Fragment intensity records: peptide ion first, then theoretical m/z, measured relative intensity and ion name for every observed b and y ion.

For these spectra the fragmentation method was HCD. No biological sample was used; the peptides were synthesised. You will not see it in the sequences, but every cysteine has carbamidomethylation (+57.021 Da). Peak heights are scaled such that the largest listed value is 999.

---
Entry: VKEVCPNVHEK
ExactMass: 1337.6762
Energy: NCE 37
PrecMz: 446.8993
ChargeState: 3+
mzs: [723.378, 413.214, 357.213, 512.283, 626.326, 276.155, 228.171, 362.193, 883.409, 147.113, 442.208, 456.282, 827.408, 616.312, 982.477, 1111.520, 207.111, 556.264, 256.645, 308.660]
intensities: [999, 979, 509, 370, 290, 280, 240, 190, 190, 170, 120, 120, 100, 90, 70, 50, 30, 30, 20, 20]
ion: ["y6", "y3", "b3", "y4", "y5", "y2", "b2", "y6++", "y7", "y1", "y7++", "b4", "b7", "b5", "y8", "y9", "y3++", "y9++", "y4++", "b5++"]

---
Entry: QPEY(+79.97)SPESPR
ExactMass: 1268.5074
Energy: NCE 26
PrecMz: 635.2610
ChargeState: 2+
mzs: [585.299, 672.331, 359.204, 272.172, 915.361, 571.232, 522.705, 1044.403, 175.119, 226.119, 488.246, 355.161, 1095.403]
intensities: [999, 689, 420, 340, 180, 160, 140, 140, 110, 60, 60, 30, 10]
ion: ["y5", "y6", "y3", "y2", "y7", "y9++", "y8++", "y8", "y1", "b2", "y4", "b3", "b9"]

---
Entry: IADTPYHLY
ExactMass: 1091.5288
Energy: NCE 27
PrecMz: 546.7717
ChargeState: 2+
mzs: [908.415, 979.452, 185.128, 692.340, 793.388, 300.155, 432.224, 798.378, 401.203, 182.081, 595.287, 295.165, 346.674, 399.693, 397.198, 456.235, 911.462]
intensities: [999, 769, 719, 689, 360, 240, 240, 240, 150, 90, 50, 40, 40, 40, 20, 20, 20]
ion: ["y7", "y8", "b2", "y5", "y6", "b3", "y3", "b7", "b4", "y1", "y4", "y2", "y5++", "b7++", "y6++", "b8++", "b8"]